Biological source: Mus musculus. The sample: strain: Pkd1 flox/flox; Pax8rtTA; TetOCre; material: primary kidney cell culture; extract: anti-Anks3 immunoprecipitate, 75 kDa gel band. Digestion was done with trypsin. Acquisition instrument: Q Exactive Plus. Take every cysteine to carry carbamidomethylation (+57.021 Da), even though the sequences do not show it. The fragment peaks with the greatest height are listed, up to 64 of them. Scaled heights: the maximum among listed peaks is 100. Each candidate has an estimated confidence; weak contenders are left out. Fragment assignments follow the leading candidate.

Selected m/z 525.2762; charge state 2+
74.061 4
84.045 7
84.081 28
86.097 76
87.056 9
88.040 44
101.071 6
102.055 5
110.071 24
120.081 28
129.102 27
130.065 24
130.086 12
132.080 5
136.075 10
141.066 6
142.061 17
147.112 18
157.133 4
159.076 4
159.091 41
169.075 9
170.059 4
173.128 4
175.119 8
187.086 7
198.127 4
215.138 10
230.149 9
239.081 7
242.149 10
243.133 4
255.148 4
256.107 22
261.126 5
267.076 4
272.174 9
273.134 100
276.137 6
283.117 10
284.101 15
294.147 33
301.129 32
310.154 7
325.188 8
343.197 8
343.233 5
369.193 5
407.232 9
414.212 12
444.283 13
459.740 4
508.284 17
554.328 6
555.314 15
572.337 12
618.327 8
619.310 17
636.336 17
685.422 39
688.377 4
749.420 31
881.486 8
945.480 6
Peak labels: 147.112 y1 | 294.147 y2 | 407.232 y3 | 508.284 y4 | 636.336 y5 | 749.420 y6 | 301.129 b2 | 414.212 b3 | 129.102 y1-H2O | 130.086 y1-NH3 | 230.149 y2-CH4SO | 276.137 y2-H2O | 343.233 y3-CH4SO | 444.283 y4-CH4SO | 572.337 y5-CH4SO | 618.327 y5-H2O | 619.310 y5-NH3 | 685.422 y6-CH4SO | 459.740 y7-NH3^2 | 283.117 b2-H2O | 284.101 b2-NH3 | 87.056 a1 | 273.134 a2 | 215.138 int. TI | 242.149 int. IQ | 261.126 int. IM(+15.99) | 325.188 int. IQT-H2O | 343.197 int. IQT | 74.061 immonium T | 84.045 immonium Q-NH3 | 84.081 immonium K-NH3 | 86.097 immonium L/I | 101.071 immonium Q | 159.091 immonium W
Best match: NWIQTIM(+15.99)K - 0.99
Modified residues: oxidation on M7; Formula: C47H76N12O13S; Error: +0.3 ppm; Matched intensity: 68%; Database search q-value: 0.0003; Precursor neutral mass: 1048.538 Da; Residues the ladder does not order: N1-W2